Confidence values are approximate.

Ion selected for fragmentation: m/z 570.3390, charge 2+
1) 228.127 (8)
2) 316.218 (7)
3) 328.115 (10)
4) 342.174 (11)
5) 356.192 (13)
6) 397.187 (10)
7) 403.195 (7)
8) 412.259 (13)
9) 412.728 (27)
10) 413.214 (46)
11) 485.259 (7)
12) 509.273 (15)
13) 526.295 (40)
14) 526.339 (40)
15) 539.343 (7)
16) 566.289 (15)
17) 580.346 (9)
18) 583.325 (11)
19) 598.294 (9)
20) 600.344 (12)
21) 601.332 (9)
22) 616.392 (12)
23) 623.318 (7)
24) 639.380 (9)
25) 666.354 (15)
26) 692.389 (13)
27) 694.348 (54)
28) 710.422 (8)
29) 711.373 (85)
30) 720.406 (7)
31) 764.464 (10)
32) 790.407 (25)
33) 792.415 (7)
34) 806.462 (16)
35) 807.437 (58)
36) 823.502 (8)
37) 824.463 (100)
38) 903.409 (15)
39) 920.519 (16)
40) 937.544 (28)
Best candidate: INNALGQILLA [99%]
PTMs: none | Elemental formula: C51H90N14O15 | Matched intensity: 63% | Cleavages seen: 7 of 10 | Species: Caulobacter vibrioides | Cleavage: one end was not made by the enzyme | Order not fixed by the main ion series: I1-N3, L10-A11
Fragment assignments: 824.463 [b8]; 711.373 [b7]; 807.437 [b8-NH3]; 694.348 [b7-NH3]; 413.214 [b4]; 526.295 [b5]; 937.544 [b9]; 920.519 [b9-NH3]; 806.462 [b8-H2O]; 566.289 [b6-NH3]; 509.273 [b5-NH3]; 356.192 [NALG internal]; 342.174 [b3]; 583.325 [b6]; 316.218 [y3]

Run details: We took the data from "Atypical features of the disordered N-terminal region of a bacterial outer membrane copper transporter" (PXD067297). The sample under study is from Caulobacter vibrioides NA1000. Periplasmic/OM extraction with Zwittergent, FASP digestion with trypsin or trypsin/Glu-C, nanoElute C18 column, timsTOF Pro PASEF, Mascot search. Recorded for this sample: strain: NA1000; medium: PYE. Protease used: trypsin. Acquired on timsTOF Pro.